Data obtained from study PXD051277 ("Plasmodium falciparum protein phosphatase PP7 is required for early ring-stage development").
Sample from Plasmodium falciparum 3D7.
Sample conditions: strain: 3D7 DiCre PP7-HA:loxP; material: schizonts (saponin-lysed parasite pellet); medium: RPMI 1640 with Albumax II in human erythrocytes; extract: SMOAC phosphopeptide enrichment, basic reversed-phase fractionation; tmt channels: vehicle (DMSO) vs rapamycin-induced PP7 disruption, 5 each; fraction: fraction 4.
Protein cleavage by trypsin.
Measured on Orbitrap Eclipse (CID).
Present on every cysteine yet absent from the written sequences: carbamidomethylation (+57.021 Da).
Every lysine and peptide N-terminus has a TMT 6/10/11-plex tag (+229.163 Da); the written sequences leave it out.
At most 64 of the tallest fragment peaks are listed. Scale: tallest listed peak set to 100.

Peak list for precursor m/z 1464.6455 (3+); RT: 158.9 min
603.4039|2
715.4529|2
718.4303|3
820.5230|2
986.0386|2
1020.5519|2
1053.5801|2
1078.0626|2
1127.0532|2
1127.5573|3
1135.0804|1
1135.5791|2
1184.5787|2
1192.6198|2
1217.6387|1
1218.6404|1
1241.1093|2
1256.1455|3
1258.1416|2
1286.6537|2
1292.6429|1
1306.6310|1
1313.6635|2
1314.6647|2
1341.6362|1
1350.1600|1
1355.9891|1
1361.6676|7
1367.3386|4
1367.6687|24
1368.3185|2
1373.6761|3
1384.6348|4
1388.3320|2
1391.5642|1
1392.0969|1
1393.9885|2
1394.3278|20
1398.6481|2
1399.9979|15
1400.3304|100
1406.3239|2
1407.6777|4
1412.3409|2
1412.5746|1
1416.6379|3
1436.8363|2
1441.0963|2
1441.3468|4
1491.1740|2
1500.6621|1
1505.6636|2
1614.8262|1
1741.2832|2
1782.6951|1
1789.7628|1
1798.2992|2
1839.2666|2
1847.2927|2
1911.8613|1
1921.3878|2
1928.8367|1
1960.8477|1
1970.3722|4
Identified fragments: 603.4039 y3+ | 718.4303 y4+ | 1053.5801 b7+ | 1135.0804 b16-H3PO4++ | 1135.5791 b16-H3PO4++ M+1 | 1217.6387 y9+ | 1218.6404 y9+ M+1 | 1286.6537 y10-H3PO4+ | 1313.6635 b9+ | 1314.6647 b9+ M+1 | 1384.6348 y10+
Possible identities:
  QPEELNIMEGLEKS(ph)DDIMS(ph)DDS(ph)GNNVDDLNK	55%
Neutral mass: 4390.915 Da